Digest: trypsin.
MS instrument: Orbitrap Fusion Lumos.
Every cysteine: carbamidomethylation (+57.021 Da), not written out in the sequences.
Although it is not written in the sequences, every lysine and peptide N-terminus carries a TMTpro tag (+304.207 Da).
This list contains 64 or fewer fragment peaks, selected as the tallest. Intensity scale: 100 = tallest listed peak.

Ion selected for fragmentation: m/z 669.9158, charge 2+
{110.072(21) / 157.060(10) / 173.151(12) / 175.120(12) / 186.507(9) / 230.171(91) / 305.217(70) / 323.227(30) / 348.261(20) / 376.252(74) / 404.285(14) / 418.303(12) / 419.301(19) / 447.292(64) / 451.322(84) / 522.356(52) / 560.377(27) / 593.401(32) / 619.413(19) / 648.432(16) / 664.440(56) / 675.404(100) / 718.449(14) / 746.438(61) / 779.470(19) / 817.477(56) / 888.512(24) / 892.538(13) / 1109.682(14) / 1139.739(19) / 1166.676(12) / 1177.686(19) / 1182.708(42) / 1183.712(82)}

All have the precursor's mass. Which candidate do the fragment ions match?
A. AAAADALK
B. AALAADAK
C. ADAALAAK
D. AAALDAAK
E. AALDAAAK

E, AALDAAAK. Matching b and y ions: 5 for A, 9 for B, 7 for C, 9 for D and 13 for E.

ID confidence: 99%
Identified fragments: 305.217 [whole tag] | 348.261 [a1] | 376.252 [b1] | 419.301 [a2] | 447.292 [b2] | 451.322 [y1] | 522.356 [y2] | 560.377 [b3] | 593.401 [y3] | 664.440 [y4] | 675.404 [b4] | 718.449 [a5] | 746.438 [b5] | 779.470 [y5] | 817.477 [b6] | 888.512 [b7] | 892.538 [y6]